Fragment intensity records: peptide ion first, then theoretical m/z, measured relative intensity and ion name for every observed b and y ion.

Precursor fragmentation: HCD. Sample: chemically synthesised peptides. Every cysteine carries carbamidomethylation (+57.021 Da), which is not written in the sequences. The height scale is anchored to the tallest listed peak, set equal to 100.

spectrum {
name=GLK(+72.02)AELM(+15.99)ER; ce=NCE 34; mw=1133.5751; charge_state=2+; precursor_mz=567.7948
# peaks
- 764.361 (100) y6
- 693.324 (45) y5
- 371.229 (41) b3
- 964.477 (26) y7
- 564.281 (20) y4
- 482.742 (15) y7^2
- 175.119 (14) y1
- 171.113 (13) b2
- 451.197 (9) y3
- 304.162 (7) y2
- 442.266 (3) b4
- 571.309 (1) b5
}

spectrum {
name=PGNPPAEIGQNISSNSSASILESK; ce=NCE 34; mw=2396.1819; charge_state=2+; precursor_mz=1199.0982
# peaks
- 1065.040 (100) y21^2
- 269.124 (83) b3
- 234.145 (73) y2
- 1150.572 (52) y23^2
- 1209.596 (49) y12
- 476.271 (48) y4
- 366.177 (45) b4
- 663.310 (38) b7
- 776.394 (33) b8
- 676.388 (28) y6
- 961.474 (27) b10
- 1188.601 (25) b12
- 1621.803 (25) y16
- 747.425 (24) y7
- 147.113 (22) y1
- 1122.564 (22) y11
- 1436.723 (19) y14
- 363.187 (19) y3
- 589.356 (13) y5
}

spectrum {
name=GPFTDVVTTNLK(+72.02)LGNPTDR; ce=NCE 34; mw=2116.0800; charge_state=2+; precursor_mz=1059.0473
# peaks
- 1401.733 (100) y12
- 175.119 (88) y1
- 1500.802 (64) y13
- 659.311 (45) y6
- 155.081 (44) b2
- 488.246 (36) y4
- 772.395 (32) y7
- 1515.805 (32) b14
- 1199.638 (30) y10
- 1300.686 (29) y11
- 972.511 (27) y8
- 518.225 (22) b5
- 302.150 (20) b3
- 617.293 (14) b6
- 1085.595 (14) y9
- 1629.848 (12) b15
- 1599.870 (12) y14
- 1714.897 (11) y15
- 403.198 (9) b4
- 1815.945 (6) y16
- 1145.584 (4) b11
- 716.361 (4) b7
}

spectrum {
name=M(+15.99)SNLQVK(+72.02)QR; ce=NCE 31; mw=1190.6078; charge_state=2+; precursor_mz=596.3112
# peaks
- 730.421 (100) y5
- 175.119 (68) y1
- 602.362 (61) y4
- 957.548 (60) y7
- 462.202 (39) b4
- 235.075 (38) b2
- 503.294 (32) y3
- 303.178 (28) y2
- 349.118 (22) b3
- 843.505 (22) y6
- 445.226 (18) b7^2
- 590.260 (18) b5
- 1044.580 (15) y8
- 689.329 (2) b6
- 889.445 (2) b7
}